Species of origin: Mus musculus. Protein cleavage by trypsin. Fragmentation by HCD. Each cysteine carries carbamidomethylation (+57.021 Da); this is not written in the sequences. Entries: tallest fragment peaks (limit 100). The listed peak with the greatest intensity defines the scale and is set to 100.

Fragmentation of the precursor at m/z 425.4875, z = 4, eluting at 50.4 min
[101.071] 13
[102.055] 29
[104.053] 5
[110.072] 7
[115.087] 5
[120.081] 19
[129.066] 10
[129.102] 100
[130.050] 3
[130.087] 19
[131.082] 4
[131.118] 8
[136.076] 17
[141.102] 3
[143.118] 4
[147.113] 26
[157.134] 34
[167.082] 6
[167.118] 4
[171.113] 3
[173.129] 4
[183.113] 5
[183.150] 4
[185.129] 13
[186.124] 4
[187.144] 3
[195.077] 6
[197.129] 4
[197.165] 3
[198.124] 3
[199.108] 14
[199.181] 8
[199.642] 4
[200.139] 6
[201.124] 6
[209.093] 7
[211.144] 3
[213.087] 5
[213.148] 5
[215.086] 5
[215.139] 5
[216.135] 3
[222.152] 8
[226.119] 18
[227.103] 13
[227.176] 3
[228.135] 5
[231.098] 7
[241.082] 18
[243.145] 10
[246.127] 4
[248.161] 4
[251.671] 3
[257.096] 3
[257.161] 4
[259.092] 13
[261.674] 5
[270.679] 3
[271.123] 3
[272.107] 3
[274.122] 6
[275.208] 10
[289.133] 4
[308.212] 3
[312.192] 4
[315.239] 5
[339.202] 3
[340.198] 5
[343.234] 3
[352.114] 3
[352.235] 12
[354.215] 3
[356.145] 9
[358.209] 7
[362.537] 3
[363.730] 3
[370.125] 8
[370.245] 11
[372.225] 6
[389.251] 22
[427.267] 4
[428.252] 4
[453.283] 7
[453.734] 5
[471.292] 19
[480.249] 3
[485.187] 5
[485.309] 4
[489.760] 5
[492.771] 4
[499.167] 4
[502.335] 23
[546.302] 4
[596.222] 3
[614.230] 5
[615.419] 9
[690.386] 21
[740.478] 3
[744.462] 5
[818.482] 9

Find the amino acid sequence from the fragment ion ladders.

Charge 4+ and m/z 425.4875 put the neutral mass of the precursor at 1697.921 Da.

y ladder, read from the C-terminal end, beginning with water plus a proton (19.018):
y1 147.113: +128.095 = K
y2 275.208: +128.095 = K
y3 389.251: +114.043 = N
y4 502.335: +113.084 = L/I
y5 615.419: +113.084 = L/I
y6 744.462: +129.043 = E
From the final y ion to the full peptide (MH+): 954.47 = a gap that this step does not resolve

b series (read from the N-terminus; start 1.007, a proton):
b? 129.066: +128.059 = possibly Q, or A + G (order not shown)
b? 257.161: +128.095 = K
b? 370.245: +113.084 = L/I
b? 471.292: +101.047 = T

From b 471.292, y 744.462 and the neutral mass: 484.18 = a gap that this step does not resolve

The steps fix [128.059 Da]KLT[484.18 Da]ELLNKK, where a mass stands for residues that they leave open. Mass does not tell L from I, so L stands for either.

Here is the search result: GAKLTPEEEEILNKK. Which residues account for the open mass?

128.059 = GA (calculated 128.059)
484.18 = PEEE (calculated 484.181)
Whole peptide: calculated 1697.920 Da, measured 1697.921.

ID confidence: 0.99
Fragment ions: a2 = 101.071 | E immonium = 102.055 | b3-H2O^2 = 120.081 | b2 = 129.066 | y1-H2O = 129.102 | y1-NH3 = 130.087 | y1 = 147.113 | y4^2 = 251.671 | b3 = 257.161 | y2 = 275.208 | y5^2 = 308.212 | internal-LTP = 312.192 | internal-KLT = 343.234 | b4-H2O = 352.235 | internal-PEE = 356.145 | y6-H2O^2 = 363.730 | b4 = 370.245 | y3-NH3 = 372.225 | y3 = 389.251 | y7-H2O^2 = 428.252 | b5-H2O = 453.283 | b5 = 471.292 | internal-PEEE = 485.187 | y4-NH3 = 485.309 | y8-H2O^2 = 492.771 | y4 = 502.335 | internal-PEEEE = 614.230 | y5 = 615.419 | y6 = 744.462